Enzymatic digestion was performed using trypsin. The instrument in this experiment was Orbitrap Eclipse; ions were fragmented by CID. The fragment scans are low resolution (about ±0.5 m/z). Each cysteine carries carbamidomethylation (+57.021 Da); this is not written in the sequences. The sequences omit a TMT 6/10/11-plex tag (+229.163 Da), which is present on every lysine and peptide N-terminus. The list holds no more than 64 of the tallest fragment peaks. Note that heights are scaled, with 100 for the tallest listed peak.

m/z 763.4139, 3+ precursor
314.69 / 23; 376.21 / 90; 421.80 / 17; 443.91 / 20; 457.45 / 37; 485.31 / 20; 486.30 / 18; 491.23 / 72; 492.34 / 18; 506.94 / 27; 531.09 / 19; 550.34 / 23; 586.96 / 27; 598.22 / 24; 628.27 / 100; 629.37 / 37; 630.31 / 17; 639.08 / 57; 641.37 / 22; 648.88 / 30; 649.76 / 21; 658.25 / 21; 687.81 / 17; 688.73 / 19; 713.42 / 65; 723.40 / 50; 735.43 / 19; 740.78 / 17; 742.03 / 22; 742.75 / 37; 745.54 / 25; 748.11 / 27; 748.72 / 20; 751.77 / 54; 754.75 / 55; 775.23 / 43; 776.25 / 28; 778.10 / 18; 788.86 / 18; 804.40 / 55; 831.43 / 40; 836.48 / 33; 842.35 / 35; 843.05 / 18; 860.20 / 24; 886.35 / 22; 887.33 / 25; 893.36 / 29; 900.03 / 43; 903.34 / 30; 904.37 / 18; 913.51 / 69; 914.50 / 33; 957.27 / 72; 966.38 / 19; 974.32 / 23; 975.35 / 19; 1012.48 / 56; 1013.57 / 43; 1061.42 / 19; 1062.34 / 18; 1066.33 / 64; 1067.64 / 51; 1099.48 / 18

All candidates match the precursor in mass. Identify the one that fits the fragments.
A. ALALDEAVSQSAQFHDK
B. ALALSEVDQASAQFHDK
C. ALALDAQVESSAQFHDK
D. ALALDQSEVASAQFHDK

A, i.e. ALALDEAVSQSAQFHDK. Match counts for b and y ions: 21 for A, 14 for B, 16 for C and 14 for D.

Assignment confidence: 99%
Peak identities:
314.69 y3++
376.21 y1+
485.31 b3+
491.23 y2+
492.34 y2+ 13C
506.94 b8++
550.34 b9++
598.22 b4+
628.27 y3+
629.37 y3+ 13C
639.08 y9++
648.88 b11-H2O++
658.25 b11++
713.42 b5+
775.23 y4+
776.25 y4+ 13C
788.86 y12++
831.43 b14++
842.35 b6+
886.35 y5-NH3+
903.34 y5+
904.37 y5+ 13C
913.51 b7+
914.50 b7+ 13C
957.27 b16++
974.32 y6+
1012.48 b8+
1013.57 b8+ 13C
1061.42 y7+
1099.48 b9+